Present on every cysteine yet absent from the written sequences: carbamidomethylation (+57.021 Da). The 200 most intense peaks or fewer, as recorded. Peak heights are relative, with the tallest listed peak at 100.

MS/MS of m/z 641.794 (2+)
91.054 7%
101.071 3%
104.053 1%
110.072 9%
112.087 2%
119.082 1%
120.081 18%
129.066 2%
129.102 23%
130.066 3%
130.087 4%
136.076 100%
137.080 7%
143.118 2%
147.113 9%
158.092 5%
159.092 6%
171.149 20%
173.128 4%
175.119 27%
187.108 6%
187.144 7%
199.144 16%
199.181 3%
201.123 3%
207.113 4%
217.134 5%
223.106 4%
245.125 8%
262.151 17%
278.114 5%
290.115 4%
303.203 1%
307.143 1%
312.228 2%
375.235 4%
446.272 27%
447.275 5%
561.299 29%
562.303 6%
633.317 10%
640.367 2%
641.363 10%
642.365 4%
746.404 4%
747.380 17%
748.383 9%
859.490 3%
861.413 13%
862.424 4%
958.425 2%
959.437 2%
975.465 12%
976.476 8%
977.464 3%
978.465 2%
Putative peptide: GSYNNWDAISR
Probability: 99%
Molecular formula: C55H79N17O19 | Monoisotopic mass: 1281.5738 Da | Explained intensity: 62% | Precursor neutral mass: 1281.573 Da | Stretches of unproven order: G1-Y3
Ion assignments: 136.076 imm. Y, 561.299 y5, 446.272 y4, 175.119 y1, 262.151 y2, 747.380 y6, 861.413 y7, 975.465 y8, 748.383 y6 isotope, 245.125 y2-NH3, 976.476 y8 isotope, 137.080 imm. Y isotope, 562.303 y5 isotope, 159.092 imm. W, 447.275 y4 isotope, 158.092 y1-NH3, 278.114 int(YN), 173.128 int(IS-CO), 375.235 y3, 862.424 y7 isotope, 290.115 b3-H2O, 201.123 int(IS), 112.087 imm. R-NH3

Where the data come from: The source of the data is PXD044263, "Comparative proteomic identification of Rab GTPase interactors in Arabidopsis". The sample under study is from Arabidopsis thaliana. Sample details: strain: Col-0; material: roots; treatment: naphthyl acetic acid; dose: 5 µM; time: 3 days after treatment (17 days growth); medium: 0.3x Murashige and Skoog, 1% sucrose, liquid; extract: anti-GFP co-immunoprecipitation of crosslinked microsomes. Proteins were proteolysed with trypsin. MS instrument: Q Exactive.